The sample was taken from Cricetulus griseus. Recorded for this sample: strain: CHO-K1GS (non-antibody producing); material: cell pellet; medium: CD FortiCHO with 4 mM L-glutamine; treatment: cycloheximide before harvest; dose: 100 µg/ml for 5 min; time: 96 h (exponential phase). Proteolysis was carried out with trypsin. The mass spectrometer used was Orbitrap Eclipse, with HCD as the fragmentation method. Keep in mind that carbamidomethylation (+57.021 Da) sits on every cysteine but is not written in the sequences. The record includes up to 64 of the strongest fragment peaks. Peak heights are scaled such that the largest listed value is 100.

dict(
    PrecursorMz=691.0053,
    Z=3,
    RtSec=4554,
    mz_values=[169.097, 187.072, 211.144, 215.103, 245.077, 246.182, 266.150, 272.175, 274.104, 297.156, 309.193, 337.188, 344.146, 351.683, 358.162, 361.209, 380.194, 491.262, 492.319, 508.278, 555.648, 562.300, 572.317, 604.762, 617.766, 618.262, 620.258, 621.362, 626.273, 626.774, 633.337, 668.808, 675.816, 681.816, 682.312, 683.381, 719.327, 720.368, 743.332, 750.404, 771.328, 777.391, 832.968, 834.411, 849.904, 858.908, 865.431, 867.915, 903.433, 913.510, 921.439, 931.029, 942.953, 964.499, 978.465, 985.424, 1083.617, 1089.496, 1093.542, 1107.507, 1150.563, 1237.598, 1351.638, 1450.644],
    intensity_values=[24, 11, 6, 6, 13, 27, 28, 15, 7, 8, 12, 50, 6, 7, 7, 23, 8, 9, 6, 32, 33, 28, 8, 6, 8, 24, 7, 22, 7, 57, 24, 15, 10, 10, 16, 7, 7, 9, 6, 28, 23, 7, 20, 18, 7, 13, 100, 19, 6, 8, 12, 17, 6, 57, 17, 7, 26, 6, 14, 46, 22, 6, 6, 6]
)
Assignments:
246.182 y2
361.209 y3
508.278 y4
621.362 y5
750.404 y6
865.431 y7
964.499 y8
1093.542 y9
1150.563 y10
1237.598 y11
1351.638 y13
867.915 y18++
903.433 y19++
169.097 b2
266.150 b3
337.188 b4
491.262 b6
562.300 b7
633.337 b8
720.368 b9
777.391 b10
834.411 b11
921.439 b12
978.465 b13
1107.507 b14
1450.644 b17
858.908 y18-H2O++
942.953 y20-H2O++
1089.496 b14-H2O
309.193 a4
187.072 internal-GE
215.103 internal-VD
245.077 internal-DE
274.104 internal-SGE
297.156 internal-APGA
344.146 internal-EVD
358.162 internal-DEL
ID: APPAPGAASGGSGEVDELFDVK - 0.95
Modifications: none
Chemical formula: C90H139N23O33
Calculated mass: 2069.9906 Da
Matched intensity: 66%
Backbone bonds with an ion: 18 of 21
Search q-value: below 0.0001
From protein: Coatomer subunit epsilon (COPE, Q60445)
Residues whose order the peaks leave open: A1-P2, P5-G6, V21-K22